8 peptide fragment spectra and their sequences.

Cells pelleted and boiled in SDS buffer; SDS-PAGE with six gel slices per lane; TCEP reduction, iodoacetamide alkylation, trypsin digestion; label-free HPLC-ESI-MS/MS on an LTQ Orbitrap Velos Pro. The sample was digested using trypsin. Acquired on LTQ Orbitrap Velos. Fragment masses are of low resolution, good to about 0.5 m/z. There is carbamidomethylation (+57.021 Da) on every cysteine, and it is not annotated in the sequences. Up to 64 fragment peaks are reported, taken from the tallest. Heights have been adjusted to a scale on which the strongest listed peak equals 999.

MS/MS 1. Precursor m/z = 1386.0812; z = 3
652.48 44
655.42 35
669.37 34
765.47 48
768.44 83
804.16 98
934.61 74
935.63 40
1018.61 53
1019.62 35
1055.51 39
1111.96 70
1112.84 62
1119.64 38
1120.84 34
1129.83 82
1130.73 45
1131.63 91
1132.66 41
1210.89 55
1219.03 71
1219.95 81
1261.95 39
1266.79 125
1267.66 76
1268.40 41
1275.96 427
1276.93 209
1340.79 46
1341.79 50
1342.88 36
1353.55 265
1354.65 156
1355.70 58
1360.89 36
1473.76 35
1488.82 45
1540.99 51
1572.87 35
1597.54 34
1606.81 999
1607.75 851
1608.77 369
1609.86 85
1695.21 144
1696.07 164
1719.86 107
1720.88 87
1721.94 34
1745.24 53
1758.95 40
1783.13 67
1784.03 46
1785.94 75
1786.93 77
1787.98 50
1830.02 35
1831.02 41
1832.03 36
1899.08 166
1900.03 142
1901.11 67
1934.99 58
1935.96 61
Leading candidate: LPTEVEVPVIGGHSGVTILPLLSQIPGVSFTEQEAAELTK - very likely, 90%
Assignments: 669.37 (b6), 768.44 (b7), 804.16 (y15^2), 1018.61 (y9), 1019.62 (y9 M+1), 1119.64 (y10), 1120.84 (y10 M+1), 1129.83 (y21^2), 1266.79 (b25-H2O^2 or y11), 1275.96 (b25^2), 1353.55 (y12), 1354.65 (y12 M+1), 1606.81 (y15), 1607.75 (y15 M+1), 1695.21 (y33^2), 1719.86 (y16), 1720.88 (y16 M+1), 1785.94 (b18), 1786.93 (b18 M+1), 1830.02 (y17-H2O), 1899.08 (b19), 1900.03 (b19 M+1), 1934.99 (y18), 1935.96 (y18 M+1)

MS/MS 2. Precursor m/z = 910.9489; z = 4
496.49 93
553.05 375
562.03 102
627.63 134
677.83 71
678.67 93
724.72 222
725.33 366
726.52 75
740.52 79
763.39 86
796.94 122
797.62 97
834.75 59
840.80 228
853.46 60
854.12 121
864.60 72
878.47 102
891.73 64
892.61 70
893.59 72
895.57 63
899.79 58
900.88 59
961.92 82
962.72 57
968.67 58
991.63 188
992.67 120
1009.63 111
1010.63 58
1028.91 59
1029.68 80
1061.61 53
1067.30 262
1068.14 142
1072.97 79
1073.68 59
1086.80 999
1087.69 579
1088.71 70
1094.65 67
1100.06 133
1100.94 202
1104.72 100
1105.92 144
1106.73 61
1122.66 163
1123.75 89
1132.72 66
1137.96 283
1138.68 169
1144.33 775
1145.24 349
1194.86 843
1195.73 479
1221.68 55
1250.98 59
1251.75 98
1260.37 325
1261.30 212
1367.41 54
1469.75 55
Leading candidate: VILVNSNPATIMTDPEM[Oxidation]ADATYIEPIHWEVVR - very likely, 90%
Assignments: 562.03 (b11^2), 627.63 (b12^2), 724.72 (y18^3), 740.52 (b7), 763.39 (y19^3), 796.94 (y20^3), 864.60 (y14^2), 878.47 (y22^3), 991.63 (b10-H2O), 992.67 (b10-H2O M+1), 1009.63 (b10), 1010.63 (b10 M+1), 1072.97 (y28^3), 1086.80 (y18^2), 1094.65 (a11), 1100.94 (b21^2), 1104.72 (b11-H2O), 1105.92 (y29^3), 1122.66 (b11), 1123.75 (b11 M+1), 1144.33 (y19^2), 1194.86 (y20^2), 1260.37 (y21^2), 1367.41 (y23^2), 1469.75 (b14)

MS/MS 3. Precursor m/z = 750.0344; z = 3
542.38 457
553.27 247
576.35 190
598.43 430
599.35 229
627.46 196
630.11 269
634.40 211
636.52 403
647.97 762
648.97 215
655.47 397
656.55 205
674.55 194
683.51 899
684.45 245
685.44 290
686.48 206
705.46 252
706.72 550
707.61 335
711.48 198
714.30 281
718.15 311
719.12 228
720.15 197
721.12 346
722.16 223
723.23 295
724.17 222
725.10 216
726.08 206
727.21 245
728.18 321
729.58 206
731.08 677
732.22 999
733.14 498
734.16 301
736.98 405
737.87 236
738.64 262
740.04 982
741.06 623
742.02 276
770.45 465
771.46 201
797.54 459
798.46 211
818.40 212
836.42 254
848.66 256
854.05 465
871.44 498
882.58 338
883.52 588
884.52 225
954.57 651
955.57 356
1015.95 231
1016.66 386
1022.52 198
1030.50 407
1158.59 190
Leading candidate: HYDHPVSPM[Oxidation]DVALDIGPGLAK - near certain, 99%
Assignments: 542.38 (y6), 553.27 (b4), 598.43 (b10^2), 647.97 (b11^2), 655.47 (y7), 656.55 (y7 M+1), 683.51 (b12^2), 740.04 (b13^2), 770.45 (y8), 771.46 (y8 M+1), 797.54 (b14^2), 818.40 (b7-H2O), 836.42 (b7), 848.66 (y17^2), 854.05 (b15^2), 882.58 (b16^2), 883.52 (y9), 884.52 (y9 M+1), 954.57 (y10), 955.57 (y10 M+1), 1015.95 (b19^2)

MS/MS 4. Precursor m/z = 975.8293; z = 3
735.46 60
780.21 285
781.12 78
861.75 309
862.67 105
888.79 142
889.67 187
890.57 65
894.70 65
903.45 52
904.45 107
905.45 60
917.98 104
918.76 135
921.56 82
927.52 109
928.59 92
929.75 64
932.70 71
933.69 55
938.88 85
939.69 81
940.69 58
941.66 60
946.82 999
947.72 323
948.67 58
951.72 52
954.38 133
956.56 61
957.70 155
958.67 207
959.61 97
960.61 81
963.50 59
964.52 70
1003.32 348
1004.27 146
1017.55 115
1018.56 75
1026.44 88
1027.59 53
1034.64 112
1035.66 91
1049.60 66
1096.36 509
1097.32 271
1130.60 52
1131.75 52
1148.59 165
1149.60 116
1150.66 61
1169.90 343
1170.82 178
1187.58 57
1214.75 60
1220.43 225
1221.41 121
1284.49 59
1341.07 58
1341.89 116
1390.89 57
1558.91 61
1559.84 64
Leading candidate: IMNQTFWIGIYPGLTTEHLDYVVSK - very likely, 90%
Assignments: 735.46 (b6), 780.21 (y14^2 or y20^3), 861.75 (y15^2), 903.45 (b7-H2O), 904.45 (b7-NH3), 905.45 (b7-NH3 M+1), 917.98 (y16^2), 921.56 (b7), 946.82 (y17^2), 1003.32 (y18^2), 1017.55 (b8-NH3), 1018.56 (b8-NH3 M+1), 1034.64 (b8), 1035.66 (b8 M+1), 1096.36 (y19^2), 1169.90 (y20^2), 1187.58 (b10-NH3), 1220.43 (y21^2), 1284.49 (y22^2), 1558.91 (y14), 1559.84 (y14 M+1)

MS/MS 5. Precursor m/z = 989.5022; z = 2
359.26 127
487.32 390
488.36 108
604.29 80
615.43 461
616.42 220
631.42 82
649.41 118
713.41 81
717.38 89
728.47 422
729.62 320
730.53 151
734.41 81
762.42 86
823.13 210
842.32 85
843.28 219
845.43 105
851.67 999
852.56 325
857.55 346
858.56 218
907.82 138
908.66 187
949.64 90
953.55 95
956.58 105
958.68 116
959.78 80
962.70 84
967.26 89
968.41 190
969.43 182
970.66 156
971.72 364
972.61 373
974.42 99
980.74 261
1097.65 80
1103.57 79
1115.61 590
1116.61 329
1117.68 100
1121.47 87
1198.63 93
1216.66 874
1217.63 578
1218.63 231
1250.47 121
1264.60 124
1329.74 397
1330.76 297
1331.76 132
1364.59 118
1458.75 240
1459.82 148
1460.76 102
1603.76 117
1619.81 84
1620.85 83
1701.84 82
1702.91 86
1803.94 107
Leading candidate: YLGGEELTEEEIKQALR - near certain, 99%
Assignments: 359.26 (y3), 487.32 (y4), 488.36 (y4 M+1), 615.43 (y5), 616.42 (y5 M+1), 631.42 (b6-H2O), 649.41 (b6), 728.47 (y6), 734.41 (a7), 762.42 (b7), 823.13 (y14^2), 845.43 (b8-H2O), 851.67 (y15^2), 857.55 (y7), 858.56 (y7 M+1), 974.42 (b9-H2O), 980.74 (precursor-H2O^2), 1097.65 (y9-H2O), 1103.57 (b10-H2O), 1115.61 (y9), 1116.61 (y9 M+1), 1121.47 (b10), 1198.63 (y10-H2O), 1216.66 (y10), 1217.63 (y10 M+1), 1250.47 (b11), 1329.74 (y11), 1330.76 (y11 M+1), 1458.75 (y12), 1459.82 (y12 M+1), 1619.81 (b14), 1620.85 (b14 M+1), 1701.84 (y15), 1702.91 (y15 M+1), 1803.94 (b16)

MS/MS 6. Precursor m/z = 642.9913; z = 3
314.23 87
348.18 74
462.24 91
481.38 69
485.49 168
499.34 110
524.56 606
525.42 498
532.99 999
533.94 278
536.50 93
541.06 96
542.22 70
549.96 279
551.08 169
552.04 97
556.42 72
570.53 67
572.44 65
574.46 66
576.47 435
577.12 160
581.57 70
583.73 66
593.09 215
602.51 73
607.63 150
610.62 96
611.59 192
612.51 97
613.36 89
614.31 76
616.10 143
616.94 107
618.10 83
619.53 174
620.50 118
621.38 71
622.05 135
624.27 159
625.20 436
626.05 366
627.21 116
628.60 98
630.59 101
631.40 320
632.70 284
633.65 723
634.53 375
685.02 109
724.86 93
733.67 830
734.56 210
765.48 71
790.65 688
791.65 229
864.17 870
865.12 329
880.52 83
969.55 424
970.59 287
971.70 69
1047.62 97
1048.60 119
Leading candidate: AEM[Oxidation]NPALHPGQSAAIYLK - near certain, 99%
Assignments: 348.18 (b3), 462.24 (b4), 524.56 (y10^2), 536.50 (y4), 576.47 (y16^3), 583.73 (y11-H2O^2), 593.09 (y11^2), 607.63 (y5), 619.53 (y17^3), 625.20 (b12^2), 685.02 (y13^2), 733.67 (y14^2), 765.48 (y7), 790.65 (y15^2), 864.17 (y16^2), 880.52 (b8), 1047.62 (y10)

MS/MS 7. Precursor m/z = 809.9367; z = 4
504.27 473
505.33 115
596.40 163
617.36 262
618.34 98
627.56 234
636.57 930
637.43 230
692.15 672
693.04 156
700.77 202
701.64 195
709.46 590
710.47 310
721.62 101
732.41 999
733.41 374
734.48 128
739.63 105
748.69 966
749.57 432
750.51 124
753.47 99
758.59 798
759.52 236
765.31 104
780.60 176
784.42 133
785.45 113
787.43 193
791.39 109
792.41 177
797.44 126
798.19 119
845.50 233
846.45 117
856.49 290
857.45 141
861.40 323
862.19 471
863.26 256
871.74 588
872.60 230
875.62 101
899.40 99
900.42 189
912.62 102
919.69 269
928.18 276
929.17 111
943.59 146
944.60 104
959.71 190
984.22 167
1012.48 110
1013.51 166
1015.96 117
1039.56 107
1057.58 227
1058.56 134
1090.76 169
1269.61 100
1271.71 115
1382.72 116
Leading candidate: VLLAQALFSNPDILLLDEPTNNLDIDTIR - near certain, 99%
Assignments: 504.27 (y4), 505.33 (y4 M+1), 596.40 (b6), 617.36 (y5), 618.34 (y5 M+1), 636.57 (y11^2), 709.46 (b7), 710.47 (b7 M+1), 732.41 (y6), 733.41 (y6 M+1), 748.69 (b14^2), 758.59 (y13^2), 845.50 (y7), 846.45 (y7 M+1), 856.49 (b8), 857.45 (b8 M+1), 861.40 (b16^2), 871.74 (y15^2), 928.18 (y16^2), 943.59 (b9), 944.60 (b9 M+1), 1039.56 (b10-H2O), 1057.58 (b10), 1058.56 (b10 M+1), 1090.76 (y19^2), 1269.61 (b12), 1271.71 (y11), 1382.72 (b13)

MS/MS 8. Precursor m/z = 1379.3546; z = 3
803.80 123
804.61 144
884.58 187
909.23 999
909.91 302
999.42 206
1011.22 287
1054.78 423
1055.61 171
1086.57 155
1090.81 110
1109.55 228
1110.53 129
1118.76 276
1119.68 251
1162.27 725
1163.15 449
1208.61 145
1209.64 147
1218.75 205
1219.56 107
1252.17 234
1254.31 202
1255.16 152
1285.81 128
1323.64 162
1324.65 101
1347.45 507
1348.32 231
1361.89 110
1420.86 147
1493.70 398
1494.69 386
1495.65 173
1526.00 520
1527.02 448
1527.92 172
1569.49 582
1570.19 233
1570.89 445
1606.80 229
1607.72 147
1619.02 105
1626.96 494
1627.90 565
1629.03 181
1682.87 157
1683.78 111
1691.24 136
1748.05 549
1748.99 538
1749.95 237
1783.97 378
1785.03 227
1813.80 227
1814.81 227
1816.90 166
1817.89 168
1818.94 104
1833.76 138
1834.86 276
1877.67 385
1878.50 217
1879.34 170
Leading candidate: LAVVSTANQDSPLM[Oxidation]GEAISGASGFPILGLDVWEHAYYLK - near certain, 99%
Assignments: 884.58 (b9), 909.23 (y15^2), 999.42 (b10), 1011.22 (y17^2), 1054.78 (y18^2), 1086.57 (b11), 1109.55 (y8), 1110.53 (y8 M+1), 1118.76 (y20^2), 1162.27 (y21^2), 1208.61 (y9), 1218.75 (y22^2), 1252.17 (y35^3), 1254.31 (y23^2), 1323.64 (y10), 1324.65 (y10 M+1), 1347.45 (y25^2), 1420.86 (y26^2), 1493.70 (y12), 1494.69 (y12 M+1), 1526.00 (y28^2), 1569.49 (y29^2), 1606.80 (y13), 1607.72 (y13 M+1), 1626.96 (y30^2), 1682.87 (b17-H2O), 1683.78 (b17-H2O M+1), 1691.24 (y31^2), 1748.05 (y32^2), 1813.80 (b18), 1814.81 (b18 M+1), 1816.90 (y15), 1817.89 (y15 M+1), 1833.76 (y34^2), 1877.67 (y35^2)